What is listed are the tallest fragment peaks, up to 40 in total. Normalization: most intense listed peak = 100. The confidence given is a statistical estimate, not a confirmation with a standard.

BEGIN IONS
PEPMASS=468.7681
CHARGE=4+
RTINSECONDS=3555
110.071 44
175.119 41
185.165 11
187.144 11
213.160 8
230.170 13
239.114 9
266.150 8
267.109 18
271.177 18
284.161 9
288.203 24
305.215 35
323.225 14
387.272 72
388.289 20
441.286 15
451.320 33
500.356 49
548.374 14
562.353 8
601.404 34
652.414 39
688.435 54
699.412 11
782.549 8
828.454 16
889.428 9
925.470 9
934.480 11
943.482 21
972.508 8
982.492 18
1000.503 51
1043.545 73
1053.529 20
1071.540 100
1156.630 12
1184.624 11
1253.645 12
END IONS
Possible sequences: {"HEK[TMTpro]EDGAISTIVLR": 0.99}
Elemental formula: C75[13C]7H139N21[15N]2O26
Explained intensity: 80%
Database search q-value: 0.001
Order taken from the database: H1-E2
Identified fragments:
110.071: Imm-H
175.119: y1
185.165: internal IV-CO
213.160: internal IV
239.114: a2
267.109: b2
271.177: y2-NH3
288.203: y2
305.215: cleaved tag
387.272: y3
500.356: y4
562.353: internal EK[TMTpro]
601.404: y5
688.435: y6
699.412: b3
828.454: b4
925.470: b5-H2O
943.482: b5
972.508: a6
982.492: b6-H2O
1000.503: b6
1043.545: a7
1053.529: b7-H2O
1071.540: b7
1156.630: y11-NH3
1184.624: b8
1253.645: b9-H2O

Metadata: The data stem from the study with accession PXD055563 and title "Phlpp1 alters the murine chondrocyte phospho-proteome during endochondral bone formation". The origin of the sample is Mus musculus. Sample conditions: material: chondrocytes; extract: total protein (unenriched); fraction: 08. Proteins were proteolysed with trypsin. The spectra were recorded on Orbitrap Fusion Lumos.